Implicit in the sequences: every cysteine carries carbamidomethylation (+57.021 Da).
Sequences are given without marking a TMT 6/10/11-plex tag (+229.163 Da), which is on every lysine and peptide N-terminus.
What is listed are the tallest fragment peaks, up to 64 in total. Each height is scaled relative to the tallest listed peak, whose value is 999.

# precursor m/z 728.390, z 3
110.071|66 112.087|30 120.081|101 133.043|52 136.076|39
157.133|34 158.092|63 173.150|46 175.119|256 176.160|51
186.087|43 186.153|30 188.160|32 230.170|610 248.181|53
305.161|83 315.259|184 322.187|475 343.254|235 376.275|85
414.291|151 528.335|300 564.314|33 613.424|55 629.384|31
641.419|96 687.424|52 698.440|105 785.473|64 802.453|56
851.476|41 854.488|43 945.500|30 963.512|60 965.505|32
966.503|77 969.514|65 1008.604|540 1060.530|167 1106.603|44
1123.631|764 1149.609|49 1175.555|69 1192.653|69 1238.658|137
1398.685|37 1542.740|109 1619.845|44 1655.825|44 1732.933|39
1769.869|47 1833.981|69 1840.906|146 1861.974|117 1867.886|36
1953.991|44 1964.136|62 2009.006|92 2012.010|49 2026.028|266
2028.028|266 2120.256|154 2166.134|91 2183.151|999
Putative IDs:
1. IANLGSCN(deam)DSKLEFR 99%
Chemical formula: C88[13C]8H157N23[15N]2O30S; Theoretical neutral mass: 2182.1458 Da; Matched intensity: 76%; Cleavages seen: 13 of 14; Protein match: Protein S100-A14 (S100A14, Q9HCY8); Protein positions: 68-82
Peaks accounted for: immonium R-NH3 112.087, immonium F 120.081, immonium C(cam) 133.043, y1-NH3 158.092, y1 175.119, internal AN 186.087, cleaved tag 230.170, y2-NH3 305.161, a1 315.259, y2 322.187, b1 343.254, b2 414.291, b3 528.335, y4 564.314, a4 613.424, b4 641.419, internal SKLE 687.424, b5 698.440, b6 785.473, b7 945.500, y6 1008.604, b8 1060.530, y7-NH3 1106.603, y7 1123.631, b9 1175.555, y8 1238.658, y9 1398.685, y11 1542.740, b11 1619.845, y12 1655.825, b12 1732.933, y13 1769.869, a13 1833.981, y14 1840.906, b13 1861.974, precursor 2183.151

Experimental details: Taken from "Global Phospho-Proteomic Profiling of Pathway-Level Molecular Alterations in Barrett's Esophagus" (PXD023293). The sample derives from Homo sapiens. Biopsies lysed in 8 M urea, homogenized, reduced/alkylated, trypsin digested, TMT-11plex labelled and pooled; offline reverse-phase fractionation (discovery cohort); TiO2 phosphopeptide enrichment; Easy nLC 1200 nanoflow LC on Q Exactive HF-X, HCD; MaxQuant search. Proteolytic enzyme: trypsin. Measurements were performed with Q Exactive HF-X as the instrument. Processing: isotope clusters collapsed and converted to charge 1; other peaks left as measured.